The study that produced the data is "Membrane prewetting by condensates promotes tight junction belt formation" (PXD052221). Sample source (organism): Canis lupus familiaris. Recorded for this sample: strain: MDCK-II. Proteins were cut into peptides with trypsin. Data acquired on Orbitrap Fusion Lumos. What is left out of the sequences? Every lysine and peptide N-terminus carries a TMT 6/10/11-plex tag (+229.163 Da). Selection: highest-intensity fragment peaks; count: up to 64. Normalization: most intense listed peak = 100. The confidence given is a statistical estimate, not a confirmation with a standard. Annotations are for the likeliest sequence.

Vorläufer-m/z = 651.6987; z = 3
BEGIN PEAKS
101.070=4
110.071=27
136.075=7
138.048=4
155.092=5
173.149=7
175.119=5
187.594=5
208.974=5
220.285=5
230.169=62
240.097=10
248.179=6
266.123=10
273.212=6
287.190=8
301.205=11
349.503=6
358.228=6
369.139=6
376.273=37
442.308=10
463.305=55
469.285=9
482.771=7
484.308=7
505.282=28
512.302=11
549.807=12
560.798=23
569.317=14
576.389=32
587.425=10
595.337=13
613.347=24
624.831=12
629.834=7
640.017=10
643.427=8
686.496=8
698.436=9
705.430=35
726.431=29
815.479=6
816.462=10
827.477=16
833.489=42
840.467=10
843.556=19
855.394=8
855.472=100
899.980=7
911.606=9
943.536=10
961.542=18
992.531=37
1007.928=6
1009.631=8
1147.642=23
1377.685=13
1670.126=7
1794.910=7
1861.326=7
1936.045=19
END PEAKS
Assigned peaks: 376.273 -> y1 +K, 463.305 -> y2 +S, 576.389 -> y3 +I, 705.430 -> y4 +E, 833.489 -> y5 +Q, 961.542 -> y6 +Q, 549.807 -> y7 2+ +H, 287.190 -> b1 +G, 512.302 -> b4 +PGA, 613.347 -> b5 +T, 726.431 -> b6 +L, 855.472 -> b7 +E, 992.531 -> b8 +H, 560.798 -> b9 2+ +Q, 624.831 -> b10 2+ +Q, 1377.685 -> b11 +E, 815.479 -> y5-H2O, 816.462 -> y5-NH3, 943.536 -> y6-H2O, 595.337 -> b5-H2O, 484.308 -> a4, 698.436 -> a6, 827.477 -> a7, 266.123 -> int HQ, 101.070 -> immonium Q, 110.071 -> immonium H, 230.169 -> whole tag
Top candidate: GPGATLEHQQEISK (confident)
PTMs: only the fixed ones
Molecular formula: C79[13C]8H143N21[15N]2O27
Theoretical neutral mass: 1952.0733 Da
Precursor error: +0.5 ppm
Matched intensity: 66%
Cleavages seen: 11 of 13
Species: Canis lupus